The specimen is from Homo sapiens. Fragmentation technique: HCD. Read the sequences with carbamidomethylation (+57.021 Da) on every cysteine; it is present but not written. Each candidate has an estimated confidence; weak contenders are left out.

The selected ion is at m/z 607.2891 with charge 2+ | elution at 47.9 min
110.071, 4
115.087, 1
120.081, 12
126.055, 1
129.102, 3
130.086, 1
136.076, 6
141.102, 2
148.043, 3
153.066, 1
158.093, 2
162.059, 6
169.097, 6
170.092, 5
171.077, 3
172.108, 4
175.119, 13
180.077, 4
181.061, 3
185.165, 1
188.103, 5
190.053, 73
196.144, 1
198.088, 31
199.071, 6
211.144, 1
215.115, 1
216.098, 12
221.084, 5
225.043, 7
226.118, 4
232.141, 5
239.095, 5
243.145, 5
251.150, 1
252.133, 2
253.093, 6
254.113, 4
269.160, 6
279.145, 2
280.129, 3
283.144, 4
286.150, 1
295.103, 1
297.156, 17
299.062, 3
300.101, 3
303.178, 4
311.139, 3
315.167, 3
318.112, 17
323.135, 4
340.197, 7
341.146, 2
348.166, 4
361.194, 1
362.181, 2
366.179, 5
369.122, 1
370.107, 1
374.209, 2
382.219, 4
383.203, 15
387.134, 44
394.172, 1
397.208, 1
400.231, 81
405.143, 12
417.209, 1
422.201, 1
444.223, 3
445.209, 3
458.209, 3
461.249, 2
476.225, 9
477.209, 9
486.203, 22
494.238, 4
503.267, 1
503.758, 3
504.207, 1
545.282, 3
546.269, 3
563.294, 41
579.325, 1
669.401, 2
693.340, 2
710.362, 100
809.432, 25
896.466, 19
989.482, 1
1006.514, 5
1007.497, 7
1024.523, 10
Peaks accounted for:
| m/z | ion |
|---|---|
| 120.081 | imm F |
| 136.076 | imm Y |
| 141.102 | int(PA-CO) |
| 158.093 | y1-NH3+ |
| 162.059 | a1+ |
| 169.097 | int(PA) |
| 175.119 | y1+ |
| 188.103 | int(QS-CO) |
| 190.053 | b1+ |
| 198.088 | int(QS-H2O) |
| 215.115 | y2-NH3+ |
| 216.098 | int(QS) |
| 226.118 | int(PAG) |
| 232.141 | y2+ |
| 254.113 | b2-CH4SO+ |
| 283.144 | int(FY-CO) |
| 286.150 | y3-NH3+ |
| 297.156 | int(QSV-H2O) |
| 300.101 | b2-H2O+ |
| 303.178 | y3+ |
| 311.139 | int(FY) |
| 315.167 | int(QSV) |
| 318.112 | b2+ |
| 341.146 | b3-CH4SO+ |
| 382.219 | y4-H2O+ |
| 383.203 | y4-NH3+ |
| 387.134 | b3-H2O+ |
| 400.231 | y4+ |
| 405.143 | b3+ |
| 486.203 | b4-H2O+ |
| 503.758 | y9-H2O++ |
| 546.269 | y5-NH3+ |
| 563.294 | y5+ |
| 693.340 | y6-NH3+ |
| 710.362 | y6+ |
| 809.432 | y7+ |
| 896.466 | y8+ |
| 1006.514 | y9-H2O+ |
| 1007.497 | y9-NH3+ |
| 1024.523 | y9+ |
Suggested sequence: [Acetyl]-M[Oxidation]QSVFYPAGR
Posterior probability: 99%
Modifications: acetylation on the N-terminus and oxidation on M1
Molecular formula: C54H80N14O16S
Calculated monoisotopic mass: 1212.5597 Da
Precursor mass error: +3.2 ppm
Explained intensity: 79%
Bonds covered: 9 of 9
Protein's organism: Homo sapiens
Order not shown by the fragments: none